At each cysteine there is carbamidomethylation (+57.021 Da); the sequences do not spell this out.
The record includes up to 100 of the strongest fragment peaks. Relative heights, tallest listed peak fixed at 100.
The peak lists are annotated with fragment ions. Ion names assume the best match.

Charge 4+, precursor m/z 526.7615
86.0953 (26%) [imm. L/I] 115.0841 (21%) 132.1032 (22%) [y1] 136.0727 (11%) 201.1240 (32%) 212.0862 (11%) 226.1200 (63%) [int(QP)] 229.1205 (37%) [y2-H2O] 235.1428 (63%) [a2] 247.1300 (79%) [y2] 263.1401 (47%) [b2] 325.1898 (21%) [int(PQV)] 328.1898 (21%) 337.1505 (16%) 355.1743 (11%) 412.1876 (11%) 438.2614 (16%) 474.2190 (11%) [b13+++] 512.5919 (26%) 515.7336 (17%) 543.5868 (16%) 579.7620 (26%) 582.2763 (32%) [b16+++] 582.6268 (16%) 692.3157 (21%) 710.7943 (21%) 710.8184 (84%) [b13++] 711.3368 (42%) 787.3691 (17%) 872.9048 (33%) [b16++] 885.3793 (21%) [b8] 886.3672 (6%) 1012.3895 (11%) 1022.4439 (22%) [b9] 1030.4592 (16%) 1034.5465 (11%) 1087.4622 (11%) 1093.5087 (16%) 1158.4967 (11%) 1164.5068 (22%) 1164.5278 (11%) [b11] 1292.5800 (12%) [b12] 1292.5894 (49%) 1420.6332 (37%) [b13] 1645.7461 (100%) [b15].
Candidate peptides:
#1 VYAGNEHNHAAQQPQVLDI, 0.99
Theoretical neutral mass: 2103.0134 Da; Precursor mass error: +1.7 ppm; Cleavages seen: 10 of 18; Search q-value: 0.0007; Source protein: Large ribosomal subunit protein uL13 (rplM, P0AA12); Protein positions: 124-142

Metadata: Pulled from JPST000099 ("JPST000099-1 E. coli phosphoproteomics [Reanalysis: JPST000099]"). Sample organism: Escherichia coli. Conditions of this sample: extract: phosphopeptide enrichment. The proteins were cleaved with trypsin. Instrument | TripleTOF 5600.